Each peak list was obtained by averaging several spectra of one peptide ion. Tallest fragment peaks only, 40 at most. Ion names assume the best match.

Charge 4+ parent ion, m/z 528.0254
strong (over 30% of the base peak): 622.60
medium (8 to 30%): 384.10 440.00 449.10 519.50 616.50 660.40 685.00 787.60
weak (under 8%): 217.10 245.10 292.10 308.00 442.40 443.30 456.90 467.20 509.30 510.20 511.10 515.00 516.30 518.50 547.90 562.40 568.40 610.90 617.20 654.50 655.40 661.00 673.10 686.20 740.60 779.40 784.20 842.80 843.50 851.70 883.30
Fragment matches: 622.60 y16 3+, 440.00 b7 2+ or y8-H2O 2+, 660.40 y17 3+, 616.50 y11 2+, 449.10 y12 3+ or y8 2+, 787.60 y14 2+, 245.10 b2, 673.10 y12 2+, 851.70 y15 2+
Peptide call: MLYQNDLHPTPTLHLTSK
Certainty: 99%
Next best: none close
PTMs: none
Elemental formula: C94H149N25O28S
Backbone bonds with an ion: 6 of 17
Species: Rattus norvegicus
Residues the ladder does not order: N5-D6, H8-K18

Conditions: The sample was prepared from Rattus norvegicus. The data were collected using CID fragmentation. Expect fragment mass errors of up to 0.5 m/z.